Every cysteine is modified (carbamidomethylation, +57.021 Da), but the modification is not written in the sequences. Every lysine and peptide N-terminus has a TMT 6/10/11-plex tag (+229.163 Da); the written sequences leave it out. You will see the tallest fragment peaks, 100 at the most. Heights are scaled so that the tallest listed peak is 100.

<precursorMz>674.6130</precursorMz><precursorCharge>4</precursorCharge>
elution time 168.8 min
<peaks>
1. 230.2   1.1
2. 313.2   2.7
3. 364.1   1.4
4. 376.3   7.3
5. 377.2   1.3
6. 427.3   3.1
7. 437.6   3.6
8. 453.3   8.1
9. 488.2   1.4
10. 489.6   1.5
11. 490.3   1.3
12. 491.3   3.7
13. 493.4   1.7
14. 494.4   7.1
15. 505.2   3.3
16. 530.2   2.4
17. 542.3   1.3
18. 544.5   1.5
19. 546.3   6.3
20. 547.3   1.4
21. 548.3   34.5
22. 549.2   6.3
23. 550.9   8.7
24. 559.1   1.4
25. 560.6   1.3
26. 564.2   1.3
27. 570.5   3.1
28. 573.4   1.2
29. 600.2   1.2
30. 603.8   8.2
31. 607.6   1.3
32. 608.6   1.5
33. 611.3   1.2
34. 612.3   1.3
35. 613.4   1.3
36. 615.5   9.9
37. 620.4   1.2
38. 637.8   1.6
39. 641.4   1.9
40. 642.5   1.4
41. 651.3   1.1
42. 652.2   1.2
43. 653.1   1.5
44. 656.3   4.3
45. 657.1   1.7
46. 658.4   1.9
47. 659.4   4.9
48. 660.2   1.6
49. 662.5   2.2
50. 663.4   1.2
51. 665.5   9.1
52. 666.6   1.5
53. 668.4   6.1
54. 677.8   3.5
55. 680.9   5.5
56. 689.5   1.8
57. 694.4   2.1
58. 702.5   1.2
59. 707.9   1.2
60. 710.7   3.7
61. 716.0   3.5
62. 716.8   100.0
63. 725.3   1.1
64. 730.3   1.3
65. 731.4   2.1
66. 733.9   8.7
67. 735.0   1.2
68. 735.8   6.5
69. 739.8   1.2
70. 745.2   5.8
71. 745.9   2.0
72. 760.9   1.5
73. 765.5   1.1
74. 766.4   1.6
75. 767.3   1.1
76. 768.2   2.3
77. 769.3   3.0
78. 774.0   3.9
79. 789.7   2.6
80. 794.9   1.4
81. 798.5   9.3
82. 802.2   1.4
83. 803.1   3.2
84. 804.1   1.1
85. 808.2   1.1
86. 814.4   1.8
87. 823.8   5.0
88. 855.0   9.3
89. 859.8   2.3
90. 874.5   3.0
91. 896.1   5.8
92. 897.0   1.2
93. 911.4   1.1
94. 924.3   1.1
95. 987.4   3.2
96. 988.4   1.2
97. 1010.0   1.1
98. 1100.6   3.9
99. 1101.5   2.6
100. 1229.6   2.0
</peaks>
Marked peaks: 376.3: y_1 +K, 491.3: y_2 +D, 548.3: y_3 +G, 453.3: y_4(2+) +K, 546.3: y_5(2+) +W, 603.8: y_6(2+) +D, 668.4: y_7(2+) +E, 733.9: y_8(2+) +M, 798.5: y_9(2+) +E, 855.0: y_10(2+) +I, 874.5: b_6, 987.4: b_7 +L, 1100.6: b_8 +I, 550.9: b_8(2+), 1229.6: b_9 +E, 615.5: b_9(2+), 680.9: b_10(2+) +M, 803.1: b_12(2+) +ED, 896.1: b_13(2+) +W, 530.2: y_3-H2O, 549.2: y_3 iso1, 988.4: b_7 iso1, 1101.5: b_8 iso1
Peptide: M(ox)GPTELLIEMEDWKGDK (prob. 0.99)
Chemical formula: C111[13C]12H198N23[15N]3O36S2
Precursor error: +0.4 ppm
Bonds covered: 11 of 16
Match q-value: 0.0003
Protein: Fibrinogen beta chain (FGB, P02675)
Organism: Homo sapiens
Observed mass: 2694.423 Da
Residues whose order the peaks leave open: M1-L6

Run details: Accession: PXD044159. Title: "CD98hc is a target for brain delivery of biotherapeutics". Species of origin: Homo sapiens. Digestion enzyme: trypsin. Fragmentation by CID; spectra measured on Orbitrap Fusion. Low-resolution MS/MS; allow 0.5 m/z on fragment masses.